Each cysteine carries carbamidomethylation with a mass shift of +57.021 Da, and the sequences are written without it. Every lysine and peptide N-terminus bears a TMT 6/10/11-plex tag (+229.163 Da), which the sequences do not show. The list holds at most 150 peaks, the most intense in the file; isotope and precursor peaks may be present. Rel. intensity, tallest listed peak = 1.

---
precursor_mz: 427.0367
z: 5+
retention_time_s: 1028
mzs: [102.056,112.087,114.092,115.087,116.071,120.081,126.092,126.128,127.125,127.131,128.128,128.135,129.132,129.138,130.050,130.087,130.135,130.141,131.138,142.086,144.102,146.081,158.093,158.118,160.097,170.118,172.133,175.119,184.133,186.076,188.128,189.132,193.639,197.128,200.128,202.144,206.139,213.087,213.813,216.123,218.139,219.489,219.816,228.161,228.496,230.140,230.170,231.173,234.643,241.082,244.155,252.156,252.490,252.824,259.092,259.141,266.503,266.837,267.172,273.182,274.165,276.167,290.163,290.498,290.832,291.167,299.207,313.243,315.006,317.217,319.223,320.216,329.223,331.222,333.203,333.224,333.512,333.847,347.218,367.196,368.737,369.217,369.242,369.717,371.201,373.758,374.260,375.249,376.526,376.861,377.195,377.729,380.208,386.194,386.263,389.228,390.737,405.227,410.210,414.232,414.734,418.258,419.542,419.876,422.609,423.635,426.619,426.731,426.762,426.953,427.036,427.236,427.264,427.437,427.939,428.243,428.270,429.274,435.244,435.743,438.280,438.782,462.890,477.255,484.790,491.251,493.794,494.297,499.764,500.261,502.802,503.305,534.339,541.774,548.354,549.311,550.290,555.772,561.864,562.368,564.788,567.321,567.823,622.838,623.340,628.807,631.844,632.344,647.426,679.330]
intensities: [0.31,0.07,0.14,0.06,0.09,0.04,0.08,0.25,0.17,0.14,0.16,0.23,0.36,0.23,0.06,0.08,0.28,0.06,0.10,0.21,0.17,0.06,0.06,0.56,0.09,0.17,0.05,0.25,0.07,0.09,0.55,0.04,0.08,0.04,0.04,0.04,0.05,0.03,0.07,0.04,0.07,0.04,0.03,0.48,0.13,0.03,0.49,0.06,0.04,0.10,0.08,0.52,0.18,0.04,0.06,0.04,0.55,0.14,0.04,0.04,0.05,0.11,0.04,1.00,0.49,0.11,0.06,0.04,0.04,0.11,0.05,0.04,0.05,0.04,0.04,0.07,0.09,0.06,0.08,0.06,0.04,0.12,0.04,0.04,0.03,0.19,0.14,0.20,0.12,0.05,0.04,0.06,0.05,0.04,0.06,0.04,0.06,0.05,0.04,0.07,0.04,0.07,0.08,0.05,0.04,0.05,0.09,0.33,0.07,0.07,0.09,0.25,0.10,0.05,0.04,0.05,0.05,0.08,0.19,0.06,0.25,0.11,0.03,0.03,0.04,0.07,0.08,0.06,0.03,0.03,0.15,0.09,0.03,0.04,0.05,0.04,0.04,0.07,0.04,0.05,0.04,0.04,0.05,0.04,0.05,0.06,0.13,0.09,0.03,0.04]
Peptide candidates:
  RPRDDEEEELKTR - 99%
PTMs: only the fixed ones
Error: +1.7 ppm
Explained intensity: 54%
Bond coverage: 11 of 12
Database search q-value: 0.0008
Source protein: Beta-catenin-like protein 1 (Ctnnbl1, Q9CWL8)
Position in protein: 17-29
Taxon: Mus musculus
Neutral mass: 2130.147 Da
Stretches of unproven order: P2-R3
Peak labels:
- 102.056: immonium E
- 112.087: immonium R-NH3
- 126.128: reporter
- 127.125: reporter
- 127.131: reporter
- 128.128: reporter
- 128.135: reporter
- 129.132: reporter
- 129.138: reporter
- 130.135: reporter
- 130.141: reporter
- 131.138: reporter
- 158.093: y1-NH3
- 175.119: y1
- 193.639: b1(2+)
- 213.813: b3(3+)
- 230.170: tag ion
- 231.173: tag ion M+1
- 252.156: b4(3+)
- 252.490: b4(3+) M+1
- 252.824: b4(3+) M+2
- 259.141: y2-NH3
- 276.167: y2
- 290.498: b5(3+)
- 290.832: b5(3+) M+1
- 291.167: b5(3+) M+2
- 317.217: y3(2+)
- 320.216: b3(2+)
- 333.512: b6(3+)
- 333.847: b6(3+) M+1
- 369.217: b4-NH3(2+)
- 369.717: b4-NH3(2+) M+1
- 373.758: y4(2+)
- 374.260: y4(2+) M+1
- 376.526: b7(3+)
- 376.861: b7(3+) M+1
- 377.195: b7(3+) M+2
- 377.729: b4(2+)
- 419.542: b8(3+)
- 419.876: b8(3+) M+1
- 423.635: parent-NH3(5+)
- 427.036: parent(5+)
- 429.274: y5-H2O(2+)
- 435.244: b5(2+)
- 435.743: b5(2+) M+1
- 438.280: y5(2+)
- 438.782: y5(2+) M+1
- 491.251: b6-NH3(2+)
- 493.794: y6-H2O(2+)
- 494.297: y6-H2O(2+) M+1
- 499.764: b6(2+)
- 500.261: b6(2+) M+1
- 502.802: y6(2+)
- 503.305: y6(2+) M+1
- 555.772: b7-NH3(2+)
- 567.321: y7(2+)
- 567.823: y7(2+) M+1
- 622.838: y8-H2O(2+)
- 623.340: y8-H2O(2+) M+1
- 628.807: b8(2+)
- 631.844: y8(2+)
- 632.344: y8(2+) M+1

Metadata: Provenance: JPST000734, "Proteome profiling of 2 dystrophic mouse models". The sample is from Mus musculus. Experimental condition: strain: C57BL/6 background; material: tibialis anterior muscle; health: mixed: healthy and Duchenne muscular dystrophy models; time: 16 weeks of age; multiplexed genotypes: wild type, mdx, mdx52 (3 mice each); fraction: IEF fraction 71. Protein digestion was performed with trypsin. How were the spectra acquired? On Q Exactive, using HCD.